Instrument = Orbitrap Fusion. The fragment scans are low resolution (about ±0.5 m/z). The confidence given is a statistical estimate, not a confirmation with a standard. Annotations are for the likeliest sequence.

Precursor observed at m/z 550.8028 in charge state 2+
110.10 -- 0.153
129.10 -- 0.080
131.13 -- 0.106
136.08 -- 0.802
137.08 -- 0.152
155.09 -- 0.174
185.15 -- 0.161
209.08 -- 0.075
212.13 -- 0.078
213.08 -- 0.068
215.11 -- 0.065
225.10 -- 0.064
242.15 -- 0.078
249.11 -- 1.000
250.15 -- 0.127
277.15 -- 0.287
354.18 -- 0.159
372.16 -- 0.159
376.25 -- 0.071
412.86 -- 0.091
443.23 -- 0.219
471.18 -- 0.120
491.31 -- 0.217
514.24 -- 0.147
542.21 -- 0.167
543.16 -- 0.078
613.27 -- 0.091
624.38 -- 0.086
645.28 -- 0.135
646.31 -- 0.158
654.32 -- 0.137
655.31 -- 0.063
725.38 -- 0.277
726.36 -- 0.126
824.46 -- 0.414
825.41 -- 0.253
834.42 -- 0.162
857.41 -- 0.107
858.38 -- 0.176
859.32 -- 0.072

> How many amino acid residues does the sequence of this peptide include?
The peptide is 10 residues long.

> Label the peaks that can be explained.
imm. H 110.10, y1 155.09, y2 212.13, a2 249.11, b2 277.15, y4 354.18, b3 376.25, y8²⁺ 412.86, y5 491.31, y6 654.32, y6 iso1 655.31, y7 725.38, y7 iso1 726.36, y8 824.46, y8 iso1 825.41

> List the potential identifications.
YIVAYHAAGK[Label:13C(6)15N(2)]
Certainty: 0.99
Competing matches: none in contention

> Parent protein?
Pseudouridylate synthase 7 homolog (PUS7, Q96PZ0), residues 230 to 239.